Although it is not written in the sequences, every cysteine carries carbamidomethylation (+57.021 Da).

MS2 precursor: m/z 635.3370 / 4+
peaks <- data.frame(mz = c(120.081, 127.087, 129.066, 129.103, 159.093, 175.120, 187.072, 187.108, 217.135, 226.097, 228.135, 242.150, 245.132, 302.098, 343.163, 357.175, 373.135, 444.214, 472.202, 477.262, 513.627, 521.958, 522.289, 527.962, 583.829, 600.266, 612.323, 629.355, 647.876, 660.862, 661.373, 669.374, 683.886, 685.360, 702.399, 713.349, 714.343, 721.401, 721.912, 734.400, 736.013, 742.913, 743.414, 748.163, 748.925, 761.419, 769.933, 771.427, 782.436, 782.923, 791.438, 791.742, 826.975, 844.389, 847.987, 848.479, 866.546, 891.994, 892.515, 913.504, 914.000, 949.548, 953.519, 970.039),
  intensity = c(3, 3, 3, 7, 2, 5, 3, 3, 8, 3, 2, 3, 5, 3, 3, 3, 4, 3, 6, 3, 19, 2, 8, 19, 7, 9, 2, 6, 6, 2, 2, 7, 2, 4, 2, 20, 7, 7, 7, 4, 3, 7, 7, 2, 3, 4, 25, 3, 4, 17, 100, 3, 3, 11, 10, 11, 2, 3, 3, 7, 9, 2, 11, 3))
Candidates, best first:
- AGEDVQIMIPFK[+43.0058]GRPPPTVTWR: strong
Calculated monoisotopic mass: 2537.3213 Da | Mass error: -0.9 ppm | Explained intensity: 65% | Cleavages seen: 12 of 21 | Order taken from the database: A1-G2, E3-D4, G13-R14, P15-W21
Ions assigned:
immonium F 120.081
b2+ 129.066
immonium W 159.093
y1+ 175.120
internal GE 187.072
internal VQ 228.135
internal QI 242.150
internal IM 245.132
internal GED 302.098
internal DVQ 343.163
b4+ 373.135
a5+ 444.214
b5+ 472.202
y8++ 477.262
y13+++ 527.962
y10++ 583.829
b6+ 600.266
internal PFK[+43.0058]GR 629.355
y11-NH3++ 660.862
y11++ 669.374
b7+ 713.349
y12-NH3++ 734.400
y12++ 742.913
y12++ 13C 743.414
y13-H2O++ 782.436
y13-NH3++ 782.923
y13++ 791.438
b8+ 844.389
y14++ 847.987
y15++ 913.504
y15++ 13C 914.000
y8+ 953.519
y16++ 970.039

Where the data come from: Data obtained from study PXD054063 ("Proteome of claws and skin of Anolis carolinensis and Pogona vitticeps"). Species listed for the study: Anolis carolinensis and Pogona vitticeps. Tissue lysed in urea/thiourea/CHAPSO/DTT at 70 °C, homogenized, reduced, alkylated, SP3 bead cleanup, trypsin/LysC digestion, SPE; nano-LC Ultimate 3000 with Orbitrap Exploris 480 and FAIMS. Proteolytic enzyme: trypsin. Spectra were acquired by HCD fragmentation; the instrument was Orbitrap Exploris 480.